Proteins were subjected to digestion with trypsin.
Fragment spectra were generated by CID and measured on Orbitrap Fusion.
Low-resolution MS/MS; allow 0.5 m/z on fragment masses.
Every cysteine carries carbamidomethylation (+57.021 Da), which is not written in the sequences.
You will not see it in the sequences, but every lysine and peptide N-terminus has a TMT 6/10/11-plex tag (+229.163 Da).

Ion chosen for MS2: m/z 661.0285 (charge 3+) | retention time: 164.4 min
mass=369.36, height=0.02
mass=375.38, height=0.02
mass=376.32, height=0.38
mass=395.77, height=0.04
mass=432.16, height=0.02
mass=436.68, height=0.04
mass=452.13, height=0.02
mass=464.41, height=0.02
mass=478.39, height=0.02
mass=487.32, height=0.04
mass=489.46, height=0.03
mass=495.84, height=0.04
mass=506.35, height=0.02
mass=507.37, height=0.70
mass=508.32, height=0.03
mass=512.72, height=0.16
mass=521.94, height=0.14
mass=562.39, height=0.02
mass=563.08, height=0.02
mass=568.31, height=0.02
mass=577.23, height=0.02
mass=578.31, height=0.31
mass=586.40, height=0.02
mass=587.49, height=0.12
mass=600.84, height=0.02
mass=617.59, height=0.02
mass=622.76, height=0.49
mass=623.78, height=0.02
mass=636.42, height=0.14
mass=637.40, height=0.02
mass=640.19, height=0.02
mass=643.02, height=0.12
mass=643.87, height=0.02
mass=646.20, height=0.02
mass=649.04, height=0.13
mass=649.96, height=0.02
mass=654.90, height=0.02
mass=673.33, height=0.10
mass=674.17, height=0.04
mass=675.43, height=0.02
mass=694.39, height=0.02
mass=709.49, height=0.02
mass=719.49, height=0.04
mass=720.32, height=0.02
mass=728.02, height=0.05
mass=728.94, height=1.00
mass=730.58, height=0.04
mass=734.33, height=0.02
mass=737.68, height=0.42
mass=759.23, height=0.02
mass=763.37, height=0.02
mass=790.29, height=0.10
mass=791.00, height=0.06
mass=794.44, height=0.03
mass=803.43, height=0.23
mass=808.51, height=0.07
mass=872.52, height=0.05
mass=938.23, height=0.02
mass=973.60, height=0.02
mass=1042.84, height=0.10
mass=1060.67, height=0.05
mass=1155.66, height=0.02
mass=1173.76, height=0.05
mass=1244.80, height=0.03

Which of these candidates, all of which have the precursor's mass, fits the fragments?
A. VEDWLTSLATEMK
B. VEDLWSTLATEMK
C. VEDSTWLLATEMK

Answer: A
Matched b and y ions: 12 for A, 10 for B and 9 for C.

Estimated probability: 99%
Peak annotations: y1 at 376.32, y2 at 507.37, y3 at 636.42, y4++ at 369.36, y5 at 808.51, b5 at 872.52, b6 at 973.60, b6++ at 487.32, b7 at 1060.67, b8 at 1173.76, b8++ at 587.49, b9 at 1244.80, b9++ at 622.76, b10++ at 673.33, b12++ at 803.43, y2-H2O at 489.46, y4-H2O at 719.49, y7-H2O++ at 495.84, b6-H2O++ at 478.39, b7-H2O++ at 521.94, b8-H2O++ at 578.31, b11-H2O++ at 728.94, b12-H2O++ at 794.44, b11++ or y4 at 737.68, y2 iso1 at 508.32, y3 iso1 at 637.40, y4-H2O iso1 at 720.32